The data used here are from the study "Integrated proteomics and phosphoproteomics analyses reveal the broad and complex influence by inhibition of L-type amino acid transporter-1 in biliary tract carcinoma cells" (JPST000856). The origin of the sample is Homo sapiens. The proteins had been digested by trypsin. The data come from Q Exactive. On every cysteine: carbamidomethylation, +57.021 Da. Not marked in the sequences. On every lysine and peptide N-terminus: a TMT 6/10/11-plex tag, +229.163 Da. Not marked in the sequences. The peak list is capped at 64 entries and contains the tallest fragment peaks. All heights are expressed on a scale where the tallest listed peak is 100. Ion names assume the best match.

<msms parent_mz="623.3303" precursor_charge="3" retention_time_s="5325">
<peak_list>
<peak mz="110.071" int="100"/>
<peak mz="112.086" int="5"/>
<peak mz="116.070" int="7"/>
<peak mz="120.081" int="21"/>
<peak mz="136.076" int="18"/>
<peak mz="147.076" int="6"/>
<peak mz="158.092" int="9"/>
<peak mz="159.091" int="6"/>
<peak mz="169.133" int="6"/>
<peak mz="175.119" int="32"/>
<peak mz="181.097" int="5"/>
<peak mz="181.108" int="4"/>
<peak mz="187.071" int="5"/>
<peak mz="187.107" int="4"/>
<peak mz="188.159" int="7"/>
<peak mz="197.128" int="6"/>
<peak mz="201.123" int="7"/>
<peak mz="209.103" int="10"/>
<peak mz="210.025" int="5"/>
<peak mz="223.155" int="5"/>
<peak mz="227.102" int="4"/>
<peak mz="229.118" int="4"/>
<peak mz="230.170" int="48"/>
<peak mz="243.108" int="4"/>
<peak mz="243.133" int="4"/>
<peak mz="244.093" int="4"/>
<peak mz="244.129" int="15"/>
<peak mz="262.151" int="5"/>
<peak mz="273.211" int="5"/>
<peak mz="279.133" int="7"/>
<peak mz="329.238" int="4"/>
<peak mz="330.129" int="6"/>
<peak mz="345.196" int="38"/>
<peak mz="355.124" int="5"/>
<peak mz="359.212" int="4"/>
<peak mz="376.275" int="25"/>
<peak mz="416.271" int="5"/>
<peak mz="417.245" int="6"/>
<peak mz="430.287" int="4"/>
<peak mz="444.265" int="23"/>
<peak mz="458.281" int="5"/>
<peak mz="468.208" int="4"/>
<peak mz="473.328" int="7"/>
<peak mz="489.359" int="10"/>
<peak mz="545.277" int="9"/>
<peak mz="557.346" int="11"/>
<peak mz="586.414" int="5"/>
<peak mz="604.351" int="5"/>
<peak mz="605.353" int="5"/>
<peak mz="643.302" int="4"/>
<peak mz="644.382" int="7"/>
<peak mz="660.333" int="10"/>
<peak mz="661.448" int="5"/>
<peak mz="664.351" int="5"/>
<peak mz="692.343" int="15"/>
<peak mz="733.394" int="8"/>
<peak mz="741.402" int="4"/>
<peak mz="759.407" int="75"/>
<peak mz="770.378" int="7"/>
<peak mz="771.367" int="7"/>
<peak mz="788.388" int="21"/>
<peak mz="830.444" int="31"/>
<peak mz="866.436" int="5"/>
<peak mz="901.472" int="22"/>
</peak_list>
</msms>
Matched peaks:
mz,ion
175.119,y_1
417.245,y_3
660.333,y_5
788.388,y_6
901.472,y_7
345.196,b_1
444.265,b_2
557.346,b_3
644.382,b_4
759.407,b_5
830.444,b_6
158.092,y_1-NH3
643.302,y_5-NH3
770.378,y_6-H2O
771.367,y_6-NH3
741.402,b_5-H2O
416.271,a_2
181.108,int(AH-CO)
187.071,int(N(deam)A)
201.123,int(LS)
209.103,int(AH)
243.108,int(QN)
243.133,int(EL)
244.093,int(NE)
110.071,H immonium
112.086,R-NH3 immonium
230.170,whole tag
Possible identities:
#1 DVLSN(deam)AHIQNELER, almost certain
Modifications: deamidation on N5; Chemical formula: C76[13C]4H131N22[15N]O28; Monoisotopic mass: 1866.9638 Da; Precursor error: +2.8 ppm; Bonds covered: 11 of 13; Source protein: DNA-directed RNA polymerase II subunit RPB1 (POLR2A, P24928); Position in protein: 941-954; Taxon: Homo sapiens; Precursor neutral mass: 1866.969 Da